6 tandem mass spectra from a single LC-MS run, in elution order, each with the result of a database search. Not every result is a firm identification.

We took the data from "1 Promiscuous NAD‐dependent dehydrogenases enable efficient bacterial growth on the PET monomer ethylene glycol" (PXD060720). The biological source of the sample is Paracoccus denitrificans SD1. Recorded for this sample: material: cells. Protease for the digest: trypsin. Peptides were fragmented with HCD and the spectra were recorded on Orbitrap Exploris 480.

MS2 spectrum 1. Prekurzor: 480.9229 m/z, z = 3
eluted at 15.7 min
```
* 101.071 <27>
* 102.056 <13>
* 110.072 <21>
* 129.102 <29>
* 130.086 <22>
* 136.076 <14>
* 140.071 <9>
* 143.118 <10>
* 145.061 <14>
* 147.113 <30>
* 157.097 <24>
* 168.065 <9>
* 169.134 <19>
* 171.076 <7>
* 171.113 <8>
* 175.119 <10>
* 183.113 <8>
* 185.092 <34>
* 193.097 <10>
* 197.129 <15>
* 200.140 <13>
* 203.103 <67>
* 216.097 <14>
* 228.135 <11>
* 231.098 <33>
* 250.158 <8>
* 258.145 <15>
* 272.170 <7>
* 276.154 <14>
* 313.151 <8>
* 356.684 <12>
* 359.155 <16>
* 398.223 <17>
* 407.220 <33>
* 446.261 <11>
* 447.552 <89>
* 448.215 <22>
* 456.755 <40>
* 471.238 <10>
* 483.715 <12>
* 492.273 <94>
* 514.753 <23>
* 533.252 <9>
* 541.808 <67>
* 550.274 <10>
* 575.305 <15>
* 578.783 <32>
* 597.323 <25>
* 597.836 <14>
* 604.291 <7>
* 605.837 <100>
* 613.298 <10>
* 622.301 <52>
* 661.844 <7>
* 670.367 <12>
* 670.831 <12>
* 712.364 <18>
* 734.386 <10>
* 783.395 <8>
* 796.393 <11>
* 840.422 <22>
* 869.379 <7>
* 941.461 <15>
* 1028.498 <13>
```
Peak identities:
| m/z | ion |
|---|---|
| 175.12 | y1 +R |
| 272.17 | y2 +P |
| 250.16 | y4^2 +AR |
| 407.22 | y7^2 +GQE |
| 456.76 | y8^2 +V |
| 492.27 | y9^2 +A |
| 541.81 | y10^2 +V |
| 605.84 | y11^2 +Q |
| 231.10 | b2 +TE |
| 359.16 | b3 +Q |
| 597.32 | y11-NH3^2 |
| 661.84 | y12-NH3^2 |
| 203.10 | a2 |
| 228.14 | internal AVG |
| 101.07 | immonium Q |
| 102.06 | immonium E |
Possible identities: {"TEQVAVGQEARPR": "99%"}
Modifications: none | Chemical formula: C59H101N21O21

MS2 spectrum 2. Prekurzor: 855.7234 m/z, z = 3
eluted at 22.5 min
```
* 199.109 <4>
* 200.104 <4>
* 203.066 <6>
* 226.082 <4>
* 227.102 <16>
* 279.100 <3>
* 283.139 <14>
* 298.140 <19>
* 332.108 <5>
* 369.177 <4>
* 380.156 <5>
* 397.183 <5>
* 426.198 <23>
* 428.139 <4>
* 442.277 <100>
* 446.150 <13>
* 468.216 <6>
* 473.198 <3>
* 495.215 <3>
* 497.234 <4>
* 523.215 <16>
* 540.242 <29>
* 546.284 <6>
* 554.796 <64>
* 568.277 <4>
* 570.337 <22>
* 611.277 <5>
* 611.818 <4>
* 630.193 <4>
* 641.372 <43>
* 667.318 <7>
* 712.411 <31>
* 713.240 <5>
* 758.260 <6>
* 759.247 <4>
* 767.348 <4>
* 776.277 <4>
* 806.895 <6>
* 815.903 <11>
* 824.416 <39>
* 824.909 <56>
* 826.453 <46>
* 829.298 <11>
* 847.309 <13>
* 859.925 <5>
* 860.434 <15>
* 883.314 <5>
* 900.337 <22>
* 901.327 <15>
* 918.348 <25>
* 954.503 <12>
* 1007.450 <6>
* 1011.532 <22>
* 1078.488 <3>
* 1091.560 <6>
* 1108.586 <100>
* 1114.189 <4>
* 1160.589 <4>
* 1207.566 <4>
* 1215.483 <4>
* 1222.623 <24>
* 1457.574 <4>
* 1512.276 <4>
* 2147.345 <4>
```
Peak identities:
| m/z | ion |
|---|---|
| 442.28 | y4 |
| 570.34 | y5 +Q |
| 641.37 | y6 +A |
| 712.41 | y7 +A |
| 826.45 | y8 +N |
| 954.50 | y9 +Q |
| 1011.53 | y10 +G |
| 1108.59 | y11 +P |
| 554.80 | y11^2 |
| 1222.62 | y12 +N |
| 611.82 | y12^2 |
| 824.42 | y16^2 |
| 859.93 | y17^2 +A |
| 203.07 | b2 +SD |
| 332.11 | b3 +E |
| 446.15 | b4 +N |
| 776.28 | b8 |
| 847.31 | b9 +A |
| 918.35 | b10 +A |
| 1215.48 | b13 +PEA |
| 1457.57 | b15 +QN |
| 1091.56 | y11-NH3 |
| 546.28 | y11-NH3^2 |
| 815.90 | y16-NH3^2 |
| 428.14 | b4-H2O |
| 630.19 | b6-H2O |
| 758.26 | b8-H2O |
| 759.25 | b8-NH3 |
| 829.30 | b9-H2O |
| 900.34 | b10-H2O |
| 901.33 | b10-NH3 |
| 199.11 | internal PE-CO |
| 200.10 | internal AQ |
| 227.10 | internal PE |
| 283.14 | internal PGQ |
| 298.14 | internal APE |
| 369.18 | internal AAPE |
| 397.18 | internal QNPG |
| 426.20 | internal PEAQ |
| 468.22 | internal PGQNA |
| 540.24 | internal PEAQN |
Possible identities: {"SDENN(+0.98)SGAAAPEAQNPGQNAAQPAVR": "95%"}
Modifications: deamidation on N5 | Chemical formula: C102H161N35O43

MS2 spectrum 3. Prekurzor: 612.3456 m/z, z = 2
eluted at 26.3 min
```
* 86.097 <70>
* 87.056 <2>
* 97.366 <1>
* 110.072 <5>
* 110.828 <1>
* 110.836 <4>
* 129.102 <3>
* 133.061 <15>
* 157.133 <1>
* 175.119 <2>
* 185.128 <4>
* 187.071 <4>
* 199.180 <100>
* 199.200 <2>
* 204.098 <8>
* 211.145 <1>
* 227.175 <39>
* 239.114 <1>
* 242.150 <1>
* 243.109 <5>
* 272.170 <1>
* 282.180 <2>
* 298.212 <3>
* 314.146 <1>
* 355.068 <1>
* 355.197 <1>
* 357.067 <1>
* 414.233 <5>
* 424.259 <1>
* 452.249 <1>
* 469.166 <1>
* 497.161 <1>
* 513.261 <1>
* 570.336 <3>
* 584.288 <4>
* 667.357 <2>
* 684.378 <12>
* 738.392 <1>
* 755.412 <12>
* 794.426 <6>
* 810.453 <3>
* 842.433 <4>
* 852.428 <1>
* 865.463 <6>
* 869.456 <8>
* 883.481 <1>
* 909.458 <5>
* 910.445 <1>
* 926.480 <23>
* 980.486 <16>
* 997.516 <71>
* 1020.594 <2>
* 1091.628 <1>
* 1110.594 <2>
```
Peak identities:
| m/z | ion |
|---|---|
| 133.06 | y1 +N |
| 204.10 | y2 +A |
| 414.23 | y4 +PL |
| 570.34 | y5 +R |
| 684.38 | y6 +N |
| 755.41 | y7 +A |
| 869.46 | y8 +N |
| 926.48 | y9 +G |
| 997.52 | y10 +A |
| 1110.59 | y11 +I |
| 227.18 | b2 +LI |
| 298.21 | b3 +A |
| 810.45 | b8 |
| 1020.59 | b10 +PL |
| 1091.63 | b11 +A |
| 187.07 | y2-NH3 |
| 667.36 | y6-NH3 |
| 738.39 | y7-NH3 |
| 852.43 | y8-NH3 |
| 909.46 | y9-NH3 |
| 980.49 | y10-NH3 |
| 452.25 | b5-NH3 |
| 199.18 | a2 |
| 157.13 | internal IA-CO |
| 185.13 | internal IA |
| 211.15 | internal PL |
| 242.15 | internal IAG |
| 243.11 | internal AGN |
| 282.18 | internal PLA |
| 314.15 | internal AGNA |
| 86.10 | immonium L/I |
| 87.06 | immonium N |
Possible identities: {"LIAGNANRPLAN": "99%"}
Modifications: none | Chemical formula: C52H90N18O16

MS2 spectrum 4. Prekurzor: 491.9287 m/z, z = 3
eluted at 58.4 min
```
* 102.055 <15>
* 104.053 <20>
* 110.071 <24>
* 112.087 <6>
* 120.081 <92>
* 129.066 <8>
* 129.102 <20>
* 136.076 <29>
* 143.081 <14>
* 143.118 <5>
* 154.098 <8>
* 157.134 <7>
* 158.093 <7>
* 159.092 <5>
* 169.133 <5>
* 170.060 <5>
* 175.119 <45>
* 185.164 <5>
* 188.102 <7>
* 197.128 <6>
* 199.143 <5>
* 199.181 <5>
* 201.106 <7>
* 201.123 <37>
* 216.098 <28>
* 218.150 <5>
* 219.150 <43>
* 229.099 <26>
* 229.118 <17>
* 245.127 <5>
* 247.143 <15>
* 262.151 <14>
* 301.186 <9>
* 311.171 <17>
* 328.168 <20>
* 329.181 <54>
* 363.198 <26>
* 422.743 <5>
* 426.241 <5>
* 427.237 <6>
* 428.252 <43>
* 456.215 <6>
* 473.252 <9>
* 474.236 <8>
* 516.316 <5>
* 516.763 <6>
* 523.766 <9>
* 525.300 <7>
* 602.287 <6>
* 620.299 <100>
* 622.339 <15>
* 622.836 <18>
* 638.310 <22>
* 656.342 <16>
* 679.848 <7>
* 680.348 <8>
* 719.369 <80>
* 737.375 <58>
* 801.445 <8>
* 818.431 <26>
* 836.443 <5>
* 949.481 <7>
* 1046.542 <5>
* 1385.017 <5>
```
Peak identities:
| m/z | ion |
|---|---|
| 175.12 | y1 +R |
| 262.15 | y2 +S |
| 363.20 | y3 +T |
| 620.30 | y5 +EQ |
| 719.37 | y6 +V |
| 818.43 | y7 +V |
| 949.48 | y8 +M |
| 1046.54 | y9 +P |
| 523.77 | y9^2 |
| 216.10 | b2 +NT |
| 329.18 | b3 +L |
| 428.25 | b4 +V |
| 525.30 | b5 +P |
| 656.34 | b6 +M |
| 158.09 | y1-NH3 |
| 245.13 | y2-NH3 |
| 473.25 | y4-H2O |
| 474.24 | y4-NH3 |
| 602.29 | y5-H2O |
| 311.17 | b3-H2O |
| 188.10 | a2 |
| 301.19 | a3 |
| 169.13 | internal VP-CO |
| 197.13 | internal VP |
| 199.14 | internal VV |
| 201.11 | internal PM-CO |
| 201.12 | internal VE-CO |
| 229.10 | internal PM |
| 229.12 | internal VE |
| 328.17 | internal VPM |
| 427.24 | internal VPMV |
| 102.06 | immonium E |
| 104.05 | immonium M |
| 112.09 | immonium R-NH3 |
Possible identities: {"NTLVPMVVEQTSR": "99%"}
Modifications: none | Chemical formula: C62H108N18O21S

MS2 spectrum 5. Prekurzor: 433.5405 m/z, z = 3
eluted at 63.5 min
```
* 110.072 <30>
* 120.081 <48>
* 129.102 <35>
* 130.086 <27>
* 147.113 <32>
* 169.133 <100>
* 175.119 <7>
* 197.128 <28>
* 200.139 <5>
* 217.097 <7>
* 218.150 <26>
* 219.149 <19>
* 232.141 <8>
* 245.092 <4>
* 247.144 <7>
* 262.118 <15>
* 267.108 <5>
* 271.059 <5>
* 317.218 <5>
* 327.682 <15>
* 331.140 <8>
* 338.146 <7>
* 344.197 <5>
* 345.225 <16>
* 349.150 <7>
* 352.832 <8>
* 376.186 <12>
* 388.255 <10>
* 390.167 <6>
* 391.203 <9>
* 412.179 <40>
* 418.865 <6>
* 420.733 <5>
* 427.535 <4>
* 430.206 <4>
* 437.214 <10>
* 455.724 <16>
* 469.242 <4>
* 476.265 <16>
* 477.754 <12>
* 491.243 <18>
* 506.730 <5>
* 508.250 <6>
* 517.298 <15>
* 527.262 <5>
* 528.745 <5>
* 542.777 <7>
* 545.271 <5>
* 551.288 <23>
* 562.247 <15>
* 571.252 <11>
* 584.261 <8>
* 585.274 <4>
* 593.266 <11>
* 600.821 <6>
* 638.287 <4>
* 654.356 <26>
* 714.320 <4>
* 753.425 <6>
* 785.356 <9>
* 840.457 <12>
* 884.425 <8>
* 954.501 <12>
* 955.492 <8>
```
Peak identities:
| m/z | ion |
|---|---|
| 175.12 | y1 +R |
| 232.14 | y2 +G |
| 345.23 | y3 +L |
| 476.27 | y4 +M |
| 528.75 | y9^2 |
| 352.83 | y9^3 |
| 593.27 | y10^2 +E |
| 584.26 | y10-H2O^2 |
| 427.54 | precursor-H2O^3 |
Possible identities: {"LENVTIDMLGR plus a calcium ion in place of two protons (+37.947 Da), site not determined": "40%"}

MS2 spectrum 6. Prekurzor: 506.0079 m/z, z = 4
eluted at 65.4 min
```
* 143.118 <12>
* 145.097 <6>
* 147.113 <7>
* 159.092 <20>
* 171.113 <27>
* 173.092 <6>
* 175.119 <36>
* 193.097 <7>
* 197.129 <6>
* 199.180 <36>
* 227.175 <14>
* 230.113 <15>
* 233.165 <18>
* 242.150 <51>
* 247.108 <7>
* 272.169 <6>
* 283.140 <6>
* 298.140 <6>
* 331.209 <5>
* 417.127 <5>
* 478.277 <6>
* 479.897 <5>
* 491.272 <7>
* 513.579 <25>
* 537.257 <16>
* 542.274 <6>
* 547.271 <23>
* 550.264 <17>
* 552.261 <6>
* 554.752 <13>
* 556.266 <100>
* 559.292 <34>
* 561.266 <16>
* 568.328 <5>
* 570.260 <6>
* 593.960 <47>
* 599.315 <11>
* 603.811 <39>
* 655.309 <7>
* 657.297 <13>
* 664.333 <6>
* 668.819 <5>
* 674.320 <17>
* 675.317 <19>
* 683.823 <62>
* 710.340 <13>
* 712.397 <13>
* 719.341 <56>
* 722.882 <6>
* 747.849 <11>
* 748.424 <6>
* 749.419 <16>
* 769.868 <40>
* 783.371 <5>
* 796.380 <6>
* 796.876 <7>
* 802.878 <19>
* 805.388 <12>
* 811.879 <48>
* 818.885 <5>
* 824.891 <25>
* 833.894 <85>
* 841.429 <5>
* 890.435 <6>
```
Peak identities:
| m/z | ion |
|---|---|
| 175.12 | y1 +R |
| 559.29 | y4 +QQQ |
| 570.26 | y10^2 |
| 655.31 | y12^2 +AV |
| 683.82 | y13^2 +G |
| 719.34 | y14^2 +A |
| 769.87 | y15^2 +T |
| 805.39 | y16^2 +A |
| 833.89 | y17^2 +G |
| 890.44 | y18^2 +I |
| 242.15 | b3 +GAI |
| 712.40 | b9 |
| 710.34 | y14-H2O^2 |
| 796.38 | y16-H2O^2 |
| 796.88 | y16-NH3^2 |
| 824.89 | y17-H2O^2 |
| 143.12 | internal IG-CO |
| 145.10 | internal AT-CO |
| 171.11 | internal IG |
| 173.09 | internal AT |
| 199.18 | internal II-CO |
| 227.18 | internal II |
| 230.11 | internal GAT |
Possible identities: {"GAIIGATAGAVGGSILDQQQR with a calcium ion in place of two protons (+37.947 Da) (unlocalised)": "90%"}